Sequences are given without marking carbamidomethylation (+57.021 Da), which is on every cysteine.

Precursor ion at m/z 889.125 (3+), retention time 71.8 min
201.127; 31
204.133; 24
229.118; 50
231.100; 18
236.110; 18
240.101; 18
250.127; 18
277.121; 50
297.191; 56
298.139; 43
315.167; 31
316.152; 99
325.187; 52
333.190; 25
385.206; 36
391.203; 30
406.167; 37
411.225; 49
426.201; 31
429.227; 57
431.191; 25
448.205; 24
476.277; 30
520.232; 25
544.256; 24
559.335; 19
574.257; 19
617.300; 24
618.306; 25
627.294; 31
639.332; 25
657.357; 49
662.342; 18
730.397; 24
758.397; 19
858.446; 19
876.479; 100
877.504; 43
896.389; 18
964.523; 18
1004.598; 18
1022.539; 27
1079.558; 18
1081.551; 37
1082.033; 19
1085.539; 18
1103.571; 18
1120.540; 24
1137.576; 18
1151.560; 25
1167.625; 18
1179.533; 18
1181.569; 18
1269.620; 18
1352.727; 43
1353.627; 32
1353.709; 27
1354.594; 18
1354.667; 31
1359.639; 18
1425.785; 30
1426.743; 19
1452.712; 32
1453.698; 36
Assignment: FKDIFEEIYQANYKPEFDKLK
Certainty: 90%
Precursor neutral mass: 2664.353 Da
Order taken from the database: F1-D3, F5-I8, Y9-Q10, A11-N12, P15-F17, D18-K21
Fragment annotation: 391.20 [b3] | 876.48 [y7] | 1004.60 [y8] | 1022.54 [b8] | 1081.55 [y17++] | 1082.03 [b17++] | 1167.63 [y9] | 1352.73 [y11]

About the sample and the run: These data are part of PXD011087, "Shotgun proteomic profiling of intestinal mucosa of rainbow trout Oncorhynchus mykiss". Sample origin: Oncorhynchus mykiss. Recorded for this sample: material: posterior intestinal mucosa; treatment: Yersinia ruckeri biotype 1 (CSF007-82) bath exposure; time: 3 days post exposure; extract: FASP tryptic digest. The proteins underwent trypsin digestion. What were the spectra measured on? TripleTOF 5600.